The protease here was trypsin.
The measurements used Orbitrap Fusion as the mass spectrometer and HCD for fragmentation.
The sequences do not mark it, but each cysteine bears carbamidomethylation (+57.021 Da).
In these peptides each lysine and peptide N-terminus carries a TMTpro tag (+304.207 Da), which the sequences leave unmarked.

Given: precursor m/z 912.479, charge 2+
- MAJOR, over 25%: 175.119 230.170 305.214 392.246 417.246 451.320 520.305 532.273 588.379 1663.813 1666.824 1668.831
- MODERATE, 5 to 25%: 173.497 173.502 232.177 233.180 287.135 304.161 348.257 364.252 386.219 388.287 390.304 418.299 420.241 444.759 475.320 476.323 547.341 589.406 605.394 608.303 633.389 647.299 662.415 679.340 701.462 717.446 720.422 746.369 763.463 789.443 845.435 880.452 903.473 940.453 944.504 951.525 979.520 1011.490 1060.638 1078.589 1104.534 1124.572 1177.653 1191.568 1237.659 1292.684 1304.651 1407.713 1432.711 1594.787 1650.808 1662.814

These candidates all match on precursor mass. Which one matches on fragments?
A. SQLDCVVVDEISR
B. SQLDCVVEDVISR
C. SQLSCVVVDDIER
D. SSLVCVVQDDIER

(C)
For the b and y ions, the match counts are 7 for A, 7 for B, 22 for C and 10 for D.

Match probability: 99%
Marked peaks: 175.119 y1; 287.135 y2-NH3; 304.161 y2; 305.214 intact tag; 364.252 a1; 392.246 b1; 417.246 y3; 520.305 b2; 532.273 y4; 605.394 a3; 633.389 b3; 647.299 y5; 720.422 b4; 746.369 y6; 845.435 y7; 880.452 b5; 903.473 precursor-H2O²⁺; 944.504 y8; 951.525 a6; 979.520 b6; 1078.589 b7; 1104.534 y9; 1177.653 b8; 1191.568 y10; 1292.684 b9; 1304.651 y11; 1407.713 b10; 1432.711 y12
Likely co-fragmented peptide: DGMAFNALIHK, 2+, precursor 913.02. Ions: 451.320 y1; 588.379 y2; 608.303 b3; 679.340 b4; 701.462 y3; 940.453 b6; 1011.490 b7; 1124.572 b8; 1237.659 b9